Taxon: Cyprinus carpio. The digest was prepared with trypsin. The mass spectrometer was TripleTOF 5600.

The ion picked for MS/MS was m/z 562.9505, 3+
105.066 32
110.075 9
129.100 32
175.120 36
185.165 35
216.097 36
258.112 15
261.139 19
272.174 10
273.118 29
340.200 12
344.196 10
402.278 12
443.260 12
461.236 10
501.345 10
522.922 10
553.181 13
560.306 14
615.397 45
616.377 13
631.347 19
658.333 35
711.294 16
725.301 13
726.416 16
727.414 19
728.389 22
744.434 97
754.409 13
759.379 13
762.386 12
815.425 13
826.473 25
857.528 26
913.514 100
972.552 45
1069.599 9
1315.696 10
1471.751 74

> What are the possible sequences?
SQGVDNNDIENVVKR, probability 99%

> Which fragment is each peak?
175.120 -> y1, 216.097 -> b2, 273.118 -> b3, 402.278 -> y3, 501.345 -> y4, 615.397 -> y5, 658.333 -> y11 2+, 726.416 -> y6-H2O, 727.414 -> y6-NH3, 744.434 -> y6, 857.528 -> y7, 972.552 -> y8, 1471.751 -> y13